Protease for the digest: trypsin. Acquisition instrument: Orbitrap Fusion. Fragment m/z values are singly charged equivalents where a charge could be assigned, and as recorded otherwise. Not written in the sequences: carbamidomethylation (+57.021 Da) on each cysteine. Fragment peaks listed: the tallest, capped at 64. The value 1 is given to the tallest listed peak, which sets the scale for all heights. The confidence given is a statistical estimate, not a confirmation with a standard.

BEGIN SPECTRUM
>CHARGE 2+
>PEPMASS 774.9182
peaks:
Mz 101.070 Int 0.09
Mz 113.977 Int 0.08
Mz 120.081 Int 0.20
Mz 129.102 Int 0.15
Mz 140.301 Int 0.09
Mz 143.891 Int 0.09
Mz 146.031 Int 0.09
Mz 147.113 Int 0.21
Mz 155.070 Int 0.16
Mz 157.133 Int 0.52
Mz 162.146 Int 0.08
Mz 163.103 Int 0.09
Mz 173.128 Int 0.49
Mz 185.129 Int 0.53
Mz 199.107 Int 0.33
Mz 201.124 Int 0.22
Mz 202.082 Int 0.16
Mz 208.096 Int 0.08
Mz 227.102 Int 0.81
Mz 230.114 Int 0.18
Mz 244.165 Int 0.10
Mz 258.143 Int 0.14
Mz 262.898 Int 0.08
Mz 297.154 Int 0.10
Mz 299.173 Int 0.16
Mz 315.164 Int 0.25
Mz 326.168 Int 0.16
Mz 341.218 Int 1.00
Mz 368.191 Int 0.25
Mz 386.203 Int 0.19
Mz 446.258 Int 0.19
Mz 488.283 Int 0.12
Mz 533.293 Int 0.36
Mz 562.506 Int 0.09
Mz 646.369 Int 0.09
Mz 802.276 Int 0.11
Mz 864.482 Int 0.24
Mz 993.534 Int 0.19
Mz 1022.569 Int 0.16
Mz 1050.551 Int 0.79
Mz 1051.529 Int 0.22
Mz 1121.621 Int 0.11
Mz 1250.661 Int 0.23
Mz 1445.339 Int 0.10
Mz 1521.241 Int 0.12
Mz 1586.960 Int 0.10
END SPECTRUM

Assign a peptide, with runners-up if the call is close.
ALNSLGEAFLSGIEK, 99%

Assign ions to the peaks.
1050.551 is y10, 185.129 is b2, 157.133 is a2, 173.128 is int SL-CO, 533.293 is y5, 368.191 is b4-H2O, 315.164 is int LNS, 864.482 is y8, 1250.661 is y12, 201.124 is int SL, 147.113 is y1, 120.081 is imm F, 386.203 is b4, 993.534 is y9, 446.258 is y4, 202.082 is int NS, 299.173 is b3, 129.102 is y1-H2O, 258.143 is y2-H2O, 297.154 is int LNS-H2O, 646.369 is y6